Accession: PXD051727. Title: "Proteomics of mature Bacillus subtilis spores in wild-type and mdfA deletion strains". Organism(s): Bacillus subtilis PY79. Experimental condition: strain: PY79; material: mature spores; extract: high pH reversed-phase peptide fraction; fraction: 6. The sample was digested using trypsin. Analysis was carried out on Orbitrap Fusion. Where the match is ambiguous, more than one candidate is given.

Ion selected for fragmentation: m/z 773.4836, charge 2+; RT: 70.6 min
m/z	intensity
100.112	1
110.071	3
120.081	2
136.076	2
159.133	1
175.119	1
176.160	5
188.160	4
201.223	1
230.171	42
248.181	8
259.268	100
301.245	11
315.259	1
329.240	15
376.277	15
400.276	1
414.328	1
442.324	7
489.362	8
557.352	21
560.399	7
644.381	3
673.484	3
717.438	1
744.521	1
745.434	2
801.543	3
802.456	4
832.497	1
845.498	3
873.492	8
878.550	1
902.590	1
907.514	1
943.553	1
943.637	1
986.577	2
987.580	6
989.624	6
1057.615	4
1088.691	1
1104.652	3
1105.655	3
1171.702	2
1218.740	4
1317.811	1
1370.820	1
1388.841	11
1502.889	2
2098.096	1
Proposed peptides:
1) [+229.1629]-VLN[+0.9840]STGALALK[+229.1629], 0.99
Mods: a TMT 6/10/11-plex tag on the N-terminus, deamidation on N3 and a TMT 6/10/11-plex tag on K11
Chemical formula: C64[13C]8H126N14[15N]2O20
Theoretical neutral mass: 1544.9543 Da
Precursor error: -1.1 ppm
Share of listed intensity explained: 51%
Cleavages seen: 10 of 10
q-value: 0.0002
Protein: Dihydrolipoyl dehydrogenase (pdhD, P21880)
Organism: Bacillus subtilis
Observed mass: 1544.953 Da
Residues the ladder does not order: none
Peak annotations: y1 +K[+229.1629] = 376.277, y2 +L = 489.362, y3 +A = 560.399, y4 +L = 673.484, y5 +A = 744.521, y6 +G = 801.543, y7 +T = 902.590, y8 +S = 989.624, y9 +N[+0.9840] = 1104.652, b1 +[+229.1629]-V = 329.240, b2 +L = 442.324, b3 +N[+0.9840] = 557.352, b4 +S = 644.381, b5 +T = 745.434, b6 +G = 802.456, b7 +A = 873.492, b8 +L = 986.577, b9 +A = 1057.615, a1 = 301.245, a2 = 414.328, a5 = 717.438, a7 = 845.498, intact tag = 230.171, y9 M+1 = 1105.655